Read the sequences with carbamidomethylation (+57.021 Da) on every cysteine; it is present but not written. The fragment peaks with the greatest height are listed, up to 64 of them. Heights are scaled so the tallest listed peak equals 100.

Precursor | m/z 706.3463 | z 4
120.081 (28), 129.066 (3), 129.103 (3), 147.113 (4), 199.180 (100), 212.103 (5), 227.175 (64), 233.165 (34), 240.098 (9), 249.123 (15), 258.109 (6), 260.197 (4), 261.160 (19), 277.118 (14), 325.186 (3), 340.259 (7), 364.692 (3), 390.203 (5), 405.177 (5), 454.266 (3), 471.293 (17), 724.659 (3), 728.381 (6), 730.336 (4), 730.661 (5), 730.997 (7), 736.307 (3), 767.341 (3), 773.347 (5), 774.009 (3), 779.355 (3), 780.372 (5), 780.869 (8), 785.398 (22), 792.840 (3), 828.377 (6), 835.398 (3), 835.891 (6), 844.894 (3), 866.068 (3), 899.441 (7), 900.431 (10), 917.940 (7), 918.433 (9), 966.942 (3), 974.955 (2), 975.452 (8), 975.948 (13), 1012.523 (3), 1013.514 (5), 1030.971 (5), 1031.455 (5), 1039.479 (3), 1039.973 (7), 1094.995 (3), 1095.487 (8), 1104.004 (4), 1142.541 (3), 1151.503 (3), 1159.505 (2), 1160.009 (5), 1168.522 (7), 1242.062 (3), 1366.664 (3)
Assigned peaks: 199.18 -> a2; 227.18 -> b2; 233.17 -> internal IF-28; 120.08 -> imm(F); 785.40 -> y7; 261.16 -> internal IF; 471.29 -> y4; 249.12 -> internal FE-28; 277.12 -> internal FE; 975.95 -> y17(2+) isotope; 900.43 -> y8; 918.43 -> y16(2+); 240.10 -> internal EQ-18; 975.45 -> y17(2+); 1095.49 -> y19-17(2+); 780.87 -> y14(2+); 1039.97 -> y18(2+); 1168.52 -> y20(2+); 340.26 -> b3; 728.38 -> y6; 258.11 -> internal EQ; 828.38 -> y21(3+); 835.89 -> y15-18(2+); 1013.51 -> y9; 1031.46 -> y18-17(2+); 390.20 -> internal IFE; 405.18 -> internal FEQ; 1030.97 -> y18-18(2+); 1160.01 -> y20-17(2+); 212.10 -> internal PN; 147.11 -> y1; 1104.00 -> y19(2+); 260.20 -> y2; 966.94 -> y17-17(2+); 1039.48 -> b18-17(2+); 1095.00 -> y19-18(2+); 1242.06 -> y21(2+); 364.69 -> y6(2+); 844.89 -> y15(2+); 779.36 -> y20(3+); 1142.54 -> y10; 1366.66 -> y12; 866.07 -> y22(3+); 454.27 -> y4-17; 129.10 -> y1-18; 325.19 -> internal PNL; 1159.51 -> y20-18(2+)
Possible sequences:
* IIIFEQENFQGHSHELN(deam)GPCPNLK | 90%
PTMs: deamidation on N17; Molecular formula: C125H188N34O39S; Share of listed intensity explained: 88%; Cleavages seen: 18 of 23; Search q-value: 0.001; Protein: Beta-crystallin B2 (CRYBB2, P02522); Neutral mass: 2821.356 Da

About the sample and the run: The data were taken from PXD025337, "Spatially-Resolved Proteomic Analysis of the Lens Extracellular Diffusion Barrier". The biological material was derived from Bos taurus. The study characterises proteins that may form the extracellular diffusion barrier in the bovine lens. Three regions of the lens cortex, defined by dye penetration, were isolated by laser capture microdissection. Soluble and insoluble protein fractions from each region were compared by quantitative proteomics. Sample details: material: lens cortex (laser capture microdissected). The protease used was trypsin. Peptides were fragmented with HCD and the spectra were recorded on Q Exactive Plus.